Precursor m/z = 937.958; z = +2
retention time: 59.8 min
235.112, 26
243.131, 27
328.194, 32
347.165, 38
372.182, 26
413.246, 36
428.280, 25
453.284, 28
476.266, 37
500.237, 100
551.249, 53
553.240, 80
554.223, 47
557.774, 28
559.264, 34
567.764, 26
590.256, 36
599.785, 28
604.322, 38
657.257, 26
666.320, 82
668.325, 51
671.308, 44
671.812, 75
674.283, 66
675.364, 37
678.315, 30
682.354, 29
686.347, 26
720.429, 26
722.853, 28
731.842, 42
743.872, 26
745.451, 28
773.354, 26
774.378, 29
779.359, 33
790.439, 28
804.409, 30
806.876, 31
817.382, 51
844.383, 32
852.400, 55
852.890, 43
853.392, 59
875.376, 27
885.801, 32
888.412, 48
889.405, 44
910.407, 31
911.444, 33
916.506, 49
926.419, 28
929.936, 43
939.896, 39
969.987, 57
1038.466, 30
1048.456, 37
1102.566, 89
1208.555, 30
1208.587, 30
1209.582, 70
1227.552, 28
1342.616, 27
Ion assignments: 476.266 y4; 604.322 y5; 675.364 y6; 916.506 y8; 1102.566 y10; 243.131 b2; 372.182 b3; 500.237 b4; 674.283 b5; 773.354 b6; 743.872 y13-NH3++; 657.257 b5-NH3
Best candidate: LEEQC[Propionamide]VDALQAQGFPR [0.99]
PTMs: propionamide on C5; Calculated monoisotopic mass: 1873.8992 Da; Bonds covered: 9 of 15; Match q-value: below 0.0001; Protein match: 5-oxoprolinase (OPLAH, O14841); Position in protein: 554-569; Taxon: Homo sapiens; Observed mass: 1873.901 Da

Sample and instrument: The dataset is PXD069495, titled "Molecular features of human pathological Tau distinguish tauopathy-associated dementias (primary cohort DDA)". The sample was taken from Homo sapiens. Protease for the digest: trypsin. Acquisition instrument: timsTOF Pro.